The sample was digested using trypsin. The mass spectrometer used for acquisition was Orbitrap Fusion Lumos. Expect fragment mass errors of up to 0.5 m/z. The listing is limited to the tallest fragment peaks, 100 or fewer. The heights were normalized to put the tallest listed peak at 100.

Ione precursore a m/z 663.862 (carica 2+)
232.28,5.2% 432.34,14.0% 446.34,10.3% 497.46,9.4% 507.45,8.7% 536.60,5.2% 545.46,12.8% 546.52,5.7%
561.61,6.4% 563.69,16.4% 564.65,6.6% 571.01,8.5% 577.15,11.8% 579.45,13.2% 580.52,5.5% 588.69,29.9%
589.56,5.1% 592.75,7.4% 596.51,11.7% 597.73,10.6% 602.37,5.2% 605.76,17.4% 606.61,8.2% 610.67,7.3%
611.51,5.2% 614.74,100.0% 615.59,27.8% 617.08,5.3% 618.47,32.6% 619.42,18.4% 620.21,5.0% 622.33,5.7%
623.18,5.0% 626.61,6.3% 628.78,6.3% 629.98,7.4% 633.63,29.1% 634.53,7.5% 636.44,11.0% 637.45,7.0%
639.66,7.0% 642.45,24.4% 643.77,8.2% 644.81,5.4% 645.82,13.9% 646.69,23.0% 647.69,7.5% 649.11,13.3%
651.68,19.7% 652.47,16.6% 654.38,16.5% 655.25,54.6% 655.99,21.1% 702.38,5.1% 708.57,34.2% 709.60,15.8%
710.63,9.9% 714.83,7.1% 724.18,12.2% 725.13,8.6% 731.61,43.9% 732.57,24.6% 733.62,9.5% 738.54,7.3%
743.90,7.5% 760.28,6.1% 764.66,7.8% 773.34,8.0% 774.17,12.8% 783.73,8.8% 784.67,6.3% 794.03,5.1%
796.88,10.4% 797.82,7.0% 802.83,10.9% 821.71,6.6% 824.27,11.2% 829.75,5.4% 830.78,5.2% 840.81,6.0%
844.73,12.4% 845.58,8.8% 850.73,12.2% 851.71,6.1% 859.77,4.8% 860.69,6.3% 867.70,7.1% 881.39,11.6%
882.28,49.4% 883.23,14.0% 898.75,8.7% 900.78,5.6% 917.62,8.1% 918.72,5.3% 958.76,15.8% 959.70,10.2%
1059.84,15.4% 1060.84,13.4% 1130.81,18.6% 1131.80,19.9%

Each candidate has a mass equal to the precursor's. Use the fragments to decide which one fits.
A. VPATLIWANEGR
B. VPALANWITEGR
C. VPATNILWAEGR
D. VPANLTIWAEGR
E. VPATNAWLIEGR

Answer: C
For the b and y ions, the match counts are 8 for A, 4 for B, 11 for C, 9 for D and 7 for E.

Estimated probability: 99%
What each peak is: 232.28 y2; 432.34 y4; 579.45 b6-NH3; 580.52 b6-NH3 13C; 596.51 b6; 614.74 y11²⁺; 618.47 y5; 655.25 precursor-H2O²⁺; 731.61 y6; 732.57 y6 13C; 844.73 y7; 867.70 a8; 958.76 y8; 959.70 y8 13C; 1059.84 y9; 1130.81 y10